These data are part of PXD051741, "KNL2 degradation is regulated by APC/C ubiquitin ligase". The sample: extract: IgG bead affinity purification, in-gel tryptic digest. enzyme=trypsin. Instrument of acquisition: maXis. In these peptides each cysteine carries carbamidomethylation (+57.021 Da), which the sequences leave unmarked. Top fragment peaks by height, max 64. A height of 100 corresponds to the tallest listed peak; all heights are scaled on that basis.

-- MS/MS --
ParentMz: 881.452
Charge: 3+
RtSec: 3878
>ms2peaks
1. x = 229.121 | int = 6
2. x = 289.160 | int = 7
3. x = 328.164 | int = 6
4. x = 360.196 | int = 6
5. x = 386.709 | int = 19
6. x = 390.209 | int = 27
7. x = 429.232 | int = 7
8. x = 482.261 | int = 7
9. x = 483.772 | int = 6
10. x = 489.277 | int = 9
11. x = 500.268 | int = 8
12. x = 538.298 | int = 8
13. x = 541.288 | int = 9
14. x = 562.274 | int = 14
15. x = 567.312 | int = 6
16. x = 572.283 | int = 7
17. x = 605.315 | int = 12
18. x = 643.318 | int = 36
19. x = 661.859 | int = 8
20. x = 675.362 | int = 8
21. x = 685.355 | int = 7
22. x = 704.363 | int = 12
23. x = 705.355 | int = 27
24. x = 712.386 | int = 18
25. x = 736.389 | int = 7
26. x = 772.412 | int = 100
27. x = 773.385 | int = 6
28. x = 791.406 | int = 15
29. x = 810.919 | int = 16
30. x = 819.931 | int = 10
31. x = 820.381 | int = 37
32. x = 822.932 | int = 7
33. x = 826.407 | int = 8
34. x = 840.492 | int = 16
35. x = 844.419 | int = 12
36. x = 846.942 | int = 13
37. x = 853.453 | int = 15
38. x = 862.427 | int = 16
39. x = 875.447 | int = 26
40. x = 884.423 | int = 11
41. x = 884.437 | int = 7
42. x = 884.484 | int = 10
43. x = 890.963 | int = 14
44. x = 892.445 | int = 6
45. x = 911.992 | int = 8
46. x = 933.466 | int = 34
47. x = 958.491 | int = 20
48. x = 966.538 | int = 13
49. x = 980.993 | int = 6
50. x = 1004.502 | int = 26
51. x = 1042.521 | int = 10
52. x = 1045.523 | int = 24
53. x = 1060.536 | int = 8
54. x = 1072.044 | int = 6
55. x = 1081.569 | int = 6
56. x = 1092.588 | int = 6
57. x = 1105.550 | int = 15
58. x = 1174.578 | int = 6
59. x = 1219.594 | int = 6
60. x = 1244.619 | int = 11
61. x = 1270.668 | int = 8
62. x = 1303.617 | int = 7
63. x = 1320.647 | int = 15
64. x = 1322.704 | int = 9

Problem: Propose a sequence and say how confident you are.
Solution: THGYLAPIIDQLTNTALDSEVTNR, probability 99%

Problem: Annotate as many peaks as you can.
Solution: 289.160 (y2), 390.209 (y3), 483.772 (b9 2+), 489.277 (y4), 541.288 (b10 2+), 567.312 (internal PIIDQ), 572.283 (b5), 605.315 (b11 2+), 643.318 (b6), 661.859 (b12 2+), 705.355 (y6), 712.386 (b13 2+), 810.919 (b15-H2O 2+), 819.931 (b15 2+), 820.381 (y7), 846.942 (b16-NH3 2+), 853.453 (b8), 875.447 (precursor-H2O 3+), 911.992 (b17 2+), 933.466 (y8), 966.538 (b9), 1004.502 (y9), 1081.569 (b10), 1092.588 (y20 2+), 1105.550 (y10), 1219.594 (y11), 1303.617 (y12-NH3), 1320.647 (y12), 1322.704 (b12)

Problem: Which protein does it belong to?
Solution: DEAD-box ATP-dependent RNA helicase 22 (RH22, Q944S1), residues 131 to 154; the same sequence is also encoded elsewhere (other genes: 5).

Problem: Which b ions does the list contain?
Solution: b5, b6, b8, b9, b10, b11, b12, b13, b15 and b17.

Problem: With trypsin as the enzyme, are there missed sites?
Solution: None.

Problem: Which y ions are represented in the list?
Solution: y2, y3, y4, y6, y7, y8, y9, y10, y11, y12 and y20.